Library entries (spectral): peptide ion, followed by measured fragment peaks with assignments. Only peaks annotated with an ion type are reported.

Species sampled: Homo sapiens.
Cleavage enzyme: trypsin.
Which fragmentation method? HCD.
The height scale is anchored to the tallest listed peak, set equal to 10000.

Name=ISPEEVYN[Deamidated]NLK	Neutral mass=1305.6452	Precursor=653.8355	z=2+
Mass | INTENSITY | ion
136.077 | 321 | immonium Y
147.115 | 342 | y1
173.130 | 1720 | a2
199.109 | 2517 | int(PE-CO)
201.125 | 962 | b2
227.104 | 3389 | int(PE)
260.198 | 522 | y2
356.147 | 2261 | int(PEE)
374.242 | 2303 | y3
455.216 | 919 | int(PEEV)
489.271 | 3315 | y4
544.767 | 726 | y9-H2O^2
553.778 | 10000 | y9^2
751.407 | 2358 | y6
880.449 | 4558 | y7
1009.496 | 2269 | y8
1010.496 | 2411 | y8 isotope
1106.541 | 2189 | y9
Confidence in the match: 95%

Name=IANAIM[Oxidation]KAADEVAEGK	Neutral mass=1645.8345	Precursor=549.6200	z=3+
Mass | INTENSITY | ion
129.102 | 9551 | y1-H2O
130.086 | 3169 | y1-NH3
147.113 | 3738 | y1
157.133 | 10000 | a2
185.128 | 5620 | b2
186.087 | 5015 | int(AN)
186.123 | 8672 | y2-H2O
204.134 | 6870 | y2
257.124 | 2321 | int(ANA)
276.137 | 1155 | int(M[Oxidation]K)
299.172 | 5215 | b3
315.166 | 3564 | y3-H2O
333.178 | 1404 | y3
370.209 | 1133 | b4
404.214 | 5137 | y4
503.282 | 3848 | y5
582.782 | 2590 | y11^2
614.312 | 1080 | y6-H2O
632.321 | 4226 | y6
639.326 | 2324 | y12^2
699.860 | 3630 | y14-CH4SO^2
722.366 | 2332 | b14^2
722.868 | 2725 | y14-H2O^2
723.360 | 1176 | y14-NH3^2
731.864 | 3206 | y14^2
735.385 | 2861 | y15-CH4SO^2
735.884 | 2920 | y15-CH4SO^2 isotope
747.347 | 3752 | y7
767.387 | 2064 | y15^2
818.384 | 4097 | y8
889.427 | 6572 | y9
1017.525 | 3650 | y10
1100.562 | 2507 | y11-CH4SO
Confidence in the match: 99%